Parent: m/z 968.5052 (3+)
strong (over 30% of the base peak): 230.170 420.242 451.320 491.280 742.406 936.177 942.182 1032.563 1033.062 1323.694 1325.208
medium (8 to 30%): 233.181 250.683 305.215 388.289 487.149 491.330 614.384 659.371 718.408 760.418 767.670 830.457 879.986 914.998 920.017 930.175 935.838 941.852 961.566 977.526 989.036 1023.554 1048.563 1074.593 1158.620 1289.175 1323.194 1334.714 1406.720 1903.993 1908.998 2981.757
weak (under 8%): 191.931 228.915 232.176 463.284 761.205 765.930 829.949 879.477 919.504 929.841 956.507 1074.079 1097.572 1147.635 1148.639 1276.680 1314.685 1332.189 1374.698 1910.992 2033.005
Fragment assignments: 451.320 y1 +K[TMTpro], 614.384 y2 +Y, 830.457 y4 +SE, 977.526 y5 +F, 1048.563 y6 +A, 1147.635 y7 +V, 1276.680 y8 +E, 919.504 y10^2+ +K[TMTpro]E, 1032.563 y12^2+ +PE, 420.242 b1 +[TMTpro]-D, 491.280 b2 +A, 659.371 b4 +PA, 1023.554 y12-18^2+, 1074.079 y13-98^2+, 742.406 b5-98, 829.949 b10-98^2+, 879.477 b11-98^2+, 914.998 b12-98^2+, 463.284 a2, 935.838 prec-98^3+, 305.215 cleaved tag, 879.986 b11-98^2+ M+1, 1033.062 y12^2+ M+1, 1148.639 y7 M+1
Putative peptide: [TMTpro]-DAPAT[Phospho]PEK[TMTpro]EEVAFSEYK[TMTpro] 99%
Molecular formula: C109[13C]21H203N22[15N]6O43P; Monoisotopic mass: 2902.4823 Da; Precursor error: +3.9 ppm; From protein: Microtubule-associated protein 2 (Map2, P20357); Position in protein: 1354-1370; Taxon: Mus musculus; Measured neutral mass: 2902.494 Da; Residues the ladder does not order: P3-A4, P6-E7, K8-E9, S14-E15

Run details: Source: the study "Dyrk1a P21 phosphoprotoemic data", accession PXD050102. Taxon: Mus musculus. Conditions of this sample: material: whole brain; time: postnatal day 21; extract: phosphopeptide immunoaffinity enrichment. Digest: trypsin. The measurements used Orbitrap Fusion as the mass spectrometer and HCD for fragmentation.